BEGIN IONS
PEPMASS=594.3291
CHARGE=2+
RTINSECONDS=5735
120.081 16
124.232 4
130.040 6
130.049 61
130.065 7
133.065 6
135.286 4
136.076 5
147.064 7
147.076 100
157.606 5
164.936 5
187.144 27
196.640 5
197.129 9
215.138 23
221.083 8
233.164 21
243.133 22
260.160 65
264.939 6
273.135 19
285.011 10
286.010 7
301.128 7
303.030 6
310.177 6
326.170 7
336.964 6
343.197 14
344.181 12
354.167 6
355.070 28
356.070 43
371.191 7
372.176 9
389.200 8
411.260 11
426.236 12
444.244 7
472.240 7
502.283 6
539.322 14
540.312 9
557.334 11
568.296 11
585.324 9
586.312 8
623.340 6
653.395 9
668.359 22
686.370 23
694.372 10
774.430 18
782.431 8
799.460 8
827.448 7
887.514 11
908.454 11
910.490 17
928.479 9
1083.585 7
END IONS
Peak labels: 130.049 [y1-NH3], 147.076 [y1], 187.144 [a2], 197.129 [b2-H2O], 215.138 [b2], 243.133 [y2-NH3], 260.160 [y2], 326.170 [b3-NH3], 343.197 [b3], 344.181 [int(TLE)], 371.191 [y3-H2O], 372.176 [y3-NH3], 389.200 [y3], 426.236 [b4-H2O], 444.244 [b4], 472.240 [int(QTLE)], 502.283 [y4], 539.322 [b5-H2O], 557.334 [b5], 585.324 [p-H2O++], 668.359 [b6-H2O], 686.370 [b6], 782.431 [b7-NH3], 799.460 [b7], 827.448 [y7-H2O], 910.490 [b8-H2O]
Assignment: TLQTLEIELQ, probability 0.99
Explained intensity: 59%; Backbone bonds with an ion: 8 of 9; Cleavage: one end was not made by the enzyme

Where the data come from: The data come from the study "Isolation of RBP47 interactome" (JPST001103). The biological material was derived from Arabidopsis thaliana. Sample details: material: leaf; extract: anti-GFP immunoprecipitate, on-bead tryptic digest. Proteolytic enzyme: trypsin. The instrument in this experiment was LTQ Orbitrap.